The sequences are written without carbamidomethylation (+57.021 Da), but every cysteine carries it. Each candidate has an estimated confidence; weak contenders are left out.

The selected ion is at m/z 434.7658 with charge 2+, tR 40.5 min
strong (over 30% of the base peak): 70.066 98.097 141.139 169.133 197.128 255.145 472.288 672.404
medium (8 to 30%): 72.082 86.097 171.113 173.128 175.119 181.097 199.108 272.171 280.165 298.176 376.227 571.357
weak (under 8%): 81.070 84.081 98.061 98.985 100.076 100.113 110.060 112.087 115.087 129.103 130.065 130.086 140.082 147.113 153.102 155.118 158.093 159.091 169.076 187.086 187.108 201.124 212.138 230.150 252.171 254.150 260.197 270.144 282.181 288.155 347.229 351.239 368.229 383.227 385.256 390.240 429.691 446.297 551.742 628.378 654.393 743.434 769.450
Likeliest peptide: (+26)-VATVSLPR (favoured)
Observed mass: 867.517 Da
Peak labels: {"imm(P)": 70.066, "imm(V)": 72.082, "imm(L/I)": 86.097, "a1": 98.097, "imm(R-NH3)": 112.087, "y1-NH3": 158.093, "a2": 169.133, "int(TV-CO)": 173.128, "y1": 175.119, "int(VS)": 187.108, "b2": 197.128, "int(TV)": 201.124, "y2-NH3": 255.145, "int(TVS-H2O)": 270.144, "y2": 272.171, "b3-H2O": 280.165, "int(TVS)": 288.155, "b3": 298.176, "y3-NH3": 368.229, "y3": 385.256, "y4": 472.288, "y5": 571.357, "y6-H2O": 654.393, "y6": 672.404, "y7": 743.434}

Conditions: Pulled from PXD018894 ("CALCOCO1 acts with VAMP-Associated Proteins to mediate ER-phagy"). organism=Homo sapiens. GFP immunoprecipitation (µMACS), SDS-PAGE, in-gel reduction, alkylation and trypsin digestion, C18 tip cleanup; EASY-nLC1000 with 50 cm C18 EASY-Spray column, 50 min gradient; Q Exactive, data-dependent Top10. Digest: trypsin. Which instrument and fragmentation? Q Exactive and HCD.